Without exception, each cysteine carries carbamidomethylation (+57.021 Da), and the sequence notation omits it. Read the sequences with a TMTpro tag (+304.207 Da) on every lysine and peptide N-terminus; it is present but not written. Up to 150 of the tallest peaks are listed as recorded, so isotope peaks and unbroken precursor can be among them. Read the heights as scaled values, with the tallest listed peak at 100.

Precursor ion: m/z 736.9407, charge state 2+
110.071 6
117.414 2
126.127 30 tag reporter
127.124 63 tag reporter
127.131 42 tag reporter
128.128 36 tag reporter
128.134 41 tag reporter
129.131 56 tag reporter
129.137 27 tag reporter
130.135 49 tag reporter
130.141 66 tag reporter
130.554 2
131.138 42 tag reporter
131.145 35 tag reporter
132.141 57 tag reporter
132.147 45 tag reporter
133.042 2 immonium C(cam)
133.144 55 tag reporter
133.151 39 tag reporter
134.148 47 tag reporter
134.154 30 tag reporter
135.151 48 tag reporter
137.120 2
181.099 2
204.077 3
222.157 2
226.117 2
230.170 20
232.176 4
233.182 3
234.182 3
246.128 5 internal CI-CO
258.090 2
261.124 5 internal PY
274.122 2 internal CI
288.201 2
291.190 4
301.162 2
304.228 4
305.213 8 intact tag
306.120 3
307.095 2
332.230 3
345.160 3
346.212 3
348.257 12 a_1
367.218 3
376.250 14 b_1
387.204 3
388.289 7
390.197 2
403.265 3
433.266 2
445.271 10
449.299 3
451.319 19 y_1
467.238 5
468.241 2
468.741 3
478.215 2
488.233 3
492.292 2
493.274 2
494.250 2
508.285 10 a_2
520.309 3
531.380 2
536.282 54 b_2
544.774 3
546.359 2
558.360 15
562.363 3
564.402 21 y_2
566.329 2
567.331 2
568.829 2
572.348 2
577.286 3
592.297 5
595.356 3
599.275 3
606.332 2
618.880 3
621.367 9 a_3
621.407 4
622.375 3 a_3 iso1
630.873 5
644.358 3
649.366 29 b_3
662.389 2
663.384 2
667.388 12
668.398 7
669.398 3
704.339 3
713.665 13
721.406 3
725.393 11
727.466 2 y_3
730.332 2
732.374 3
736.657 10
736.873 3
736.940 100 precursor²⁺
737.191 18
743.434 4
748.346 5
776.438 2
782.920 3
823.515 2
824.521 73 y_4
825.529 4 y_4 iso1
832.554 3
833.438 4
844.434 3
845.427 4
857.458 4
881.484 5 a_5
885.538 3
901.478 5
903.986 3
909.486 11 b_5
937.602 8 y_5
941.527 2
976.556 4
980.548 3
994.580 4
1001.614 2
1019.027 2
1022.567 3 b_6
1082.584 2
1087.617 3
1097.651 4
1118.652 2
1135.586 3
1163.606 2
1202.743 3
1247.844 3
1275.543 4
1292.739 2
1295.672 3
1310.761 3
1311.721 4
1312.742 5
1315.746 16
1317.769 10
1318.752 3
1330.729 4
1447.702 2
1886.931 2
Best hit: ACIPYLK
Conf.: very likely
Runners-up: none
PTMs: only the fixed ones | Molecular formula: C56[13C]14H115N11[15N]4O16S | Calculated mass: 1471.8718 Da | Explained intensity: 74% | Cleavages seen: 6 of 6 | Source protein: Hydroxysteroid dehydrogenase-like protein 2 (HSDL2, Q6YN16) | Protein positions: 135-141 | Taxon: Homo sapiens | Observed mass: 1471.867 Da | Order not fixed by the main ion series: none

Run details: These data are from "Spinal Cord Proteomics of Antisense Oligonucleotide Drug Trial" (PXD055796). Sample source (organism): Homo sapiens. Conditions of this sample: run type: fraction series; material: spinal cord tissue; extract: high-pH reversed-phase peptide fraction; fraction: 25. Protease: trypsin. Spectra from Orbitrap Astral, fragmentation method HCD.